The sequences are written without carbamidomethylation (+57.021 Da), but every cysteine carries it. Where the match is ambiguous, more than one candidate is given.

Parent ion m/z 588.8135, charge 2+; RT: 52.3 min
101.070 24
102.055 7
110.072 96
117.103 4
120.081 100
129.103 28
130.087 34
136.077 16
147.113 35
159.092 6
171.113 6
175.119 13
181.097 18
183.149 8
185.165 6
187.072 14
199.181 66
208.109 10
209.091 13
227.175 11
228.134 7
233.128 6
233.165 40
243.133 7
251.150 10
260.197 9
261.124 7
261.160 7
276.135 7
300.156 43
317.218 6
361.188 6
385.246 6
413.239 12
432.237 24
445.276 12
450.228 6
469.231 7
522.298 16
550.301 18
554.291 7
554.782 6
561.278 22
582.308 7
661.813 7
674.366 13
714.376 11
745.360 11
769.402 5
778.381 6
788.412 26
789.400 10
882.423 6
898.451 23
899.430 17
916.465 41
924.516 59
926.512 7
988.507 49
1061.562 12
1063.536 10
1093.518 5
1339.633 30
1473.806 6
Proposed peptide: LFQNLEAWR [confident, 99%]
Chemical formula: C55H81N15O14
Backbone bonds with an ion: 7 of 8
Source protein: Methyl-accepting chemotaxis protein (TPE_1165, S5ZU23)
Neutral mass: 1175.612 Da
Order taken from the database: A7-W8
What each peak is: {"immonium Q": 101.070, "immonium E": 102.055, "immonium F": 120.081, "immonium W": 159.092, "y1": 175.119, "a2": 233.165, "b2": 261.160, "y3": 432.237, "y7-NH3(2+)": 450.228, "y4": 561.278, "y5": 674.366, "y6": 788.412, "y7-H2O": 898.451, "y7-NH3": 899.430, "y7": 916.465, "y8": 1063.536}
Likely co-fragmented peptide: ILGELIHPIAM[Oxidation]DQGLK (3+, m/z 588.66): y1 147.113, b2 227.175, y2 260.197, y3 317.218, b4 413.239, y4 445.276, y7 778.381

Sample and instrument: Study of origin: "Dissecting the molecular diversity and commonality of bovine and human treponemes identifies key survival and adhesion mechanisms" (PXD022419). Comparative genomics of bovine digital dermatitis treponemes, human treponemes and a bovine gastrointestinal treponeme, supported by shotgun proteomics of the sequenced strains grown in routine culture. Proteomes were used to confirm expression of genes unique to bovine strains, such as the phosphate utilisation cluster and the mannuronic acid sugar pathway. Experimental condition: organism: Treponema pedis; material: cell pellet. Protein cleavage by trypsin. The measurements were made on Q Exactive.